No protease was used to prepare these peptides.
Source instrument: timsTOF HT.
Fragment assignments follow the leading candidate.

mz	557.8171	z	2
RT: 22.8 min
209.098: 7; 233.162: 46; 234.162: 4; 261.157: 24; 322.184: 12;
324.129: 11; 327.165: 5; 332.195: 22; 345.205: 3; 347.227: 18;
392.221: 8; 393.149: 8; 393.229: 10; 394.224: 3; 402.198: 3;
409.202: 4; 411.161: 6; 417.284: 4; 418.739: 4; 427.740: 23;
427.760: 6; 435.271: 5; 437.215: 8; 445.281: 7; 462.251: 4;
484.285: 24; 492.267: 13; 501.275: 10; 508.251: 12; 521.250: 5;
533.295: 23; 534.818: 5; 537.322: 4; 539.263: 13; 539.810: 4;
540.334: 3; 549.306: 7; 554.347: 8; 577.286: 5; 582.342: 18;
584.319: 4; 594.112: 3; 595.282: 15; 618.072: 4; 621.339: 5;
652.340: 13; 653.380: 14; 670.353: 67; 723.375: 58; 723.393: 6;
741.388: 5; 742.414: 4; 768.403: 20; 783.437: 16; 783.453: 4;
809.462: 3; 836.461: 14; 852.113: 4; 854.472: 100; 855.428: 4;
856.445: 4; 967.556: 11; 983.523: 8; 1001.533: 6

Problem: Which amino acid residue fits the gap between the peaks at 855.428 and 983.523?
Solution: gap=128.095; residue=lysine (K); residue mass=128.095

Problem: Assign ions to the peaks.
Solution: 347.227: y3, 462.251: y4, 533.295: y5, 670.353: y6, 783.437: y7, 392.221: y7++, 854.472: y8, 427.740: y8++, 967.556: y9, 484.285: y9++, 261.157: b2, 332.195: b3, 445.281: b4, 582.342: b5, 653.380: b6, 768.403: b7, 855.428: b8, 983.523: b9, 492.267: b9++, 652.340: y6-H2O, 327.165: y6-NH3++, 836.461: y8-H2O, 418.739: y8-H2O++, 233.162: a2, 417.284: a4, 554.347: a5, 549.306: precursor-NH3++, 322.184: int AIH, 324.129: int HAD, 402.198: int ADSK, 411.161: int HADS, 435.271: int IAIH, 437.215: int IHAD

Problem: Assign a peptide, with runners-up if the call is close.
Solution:
1) FIAIHADSKL (prob. 99%)

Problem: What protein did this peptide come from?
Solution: Pancreatic alpha-amylase 2a5 (Amy2a5, P00688), residues 499 to 508 (shared; other genes: 2).

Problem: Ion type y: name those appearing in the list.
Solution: y3, y4, y5, y6, y7, y8 and y9.